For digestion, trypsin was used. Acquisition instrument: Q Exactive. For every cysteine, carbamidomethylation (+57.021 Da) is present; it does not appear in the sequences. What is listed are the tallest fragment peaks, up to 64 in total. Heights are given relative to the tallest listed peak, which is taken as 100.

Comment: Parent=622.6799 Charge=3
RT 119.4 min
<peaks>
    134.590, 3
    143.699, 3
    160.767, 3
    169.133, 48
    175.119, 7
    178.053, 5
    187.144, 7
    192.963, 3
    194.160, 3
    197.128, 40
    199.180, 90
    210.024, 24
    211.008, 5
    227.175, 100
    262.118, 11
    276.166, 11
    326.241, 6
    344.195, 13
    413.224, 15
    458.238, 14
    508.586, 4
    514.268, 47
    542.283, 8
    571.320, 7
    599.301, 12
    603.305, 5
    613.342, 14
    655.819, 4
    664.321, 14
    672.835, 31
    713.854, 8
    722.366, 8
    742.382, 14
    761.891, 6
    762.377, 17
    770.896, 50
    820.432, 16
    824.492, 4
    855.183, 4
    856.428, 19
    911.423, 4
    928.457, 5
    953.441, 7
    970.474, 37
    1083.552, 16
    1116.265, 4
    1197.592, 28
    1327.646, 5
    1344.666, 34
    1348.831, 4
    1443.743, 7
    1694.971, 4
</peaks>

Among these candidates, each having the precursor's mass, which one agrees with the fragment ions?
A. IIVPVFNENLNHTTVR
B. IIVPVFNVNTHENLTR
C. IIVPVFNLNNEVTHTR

C: IIVPVFNLNNEVTHTR.

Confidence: 0.99
Annotation:
int(VP-CO) 169.133
y_1 175.119
int(VP) 197.128
a_2 199.180
b_2 227.175
int(FN) 262.118
y_2 276.166
b_3 326.241
int(PVF) 344.195
y_3 413.224
int(PVFN) 458.238
y_4 514.268
y_9(2+) 542.283
int(PVFNL) 571.320
y_10(2+) 599.301
y_5 613.342
y_11-NH3(2+) 664.321
y_11(2+) 672.835
y_12-NH3(2+) 713.854
y_12(2+) 722.366
y_6 742.382
y_13-H2O(2+) 761.891
y_13-NH3(2+) 762.377
y_13(2+) 770.896
y_14(2+) 820.432
y_7 856.428
y_8-NH3 953.441
y_8 970.474
y_9 1083.552
y_10 1197.592
y_11-NH3 1327.646
y_11 1344.666
y_12 1443.743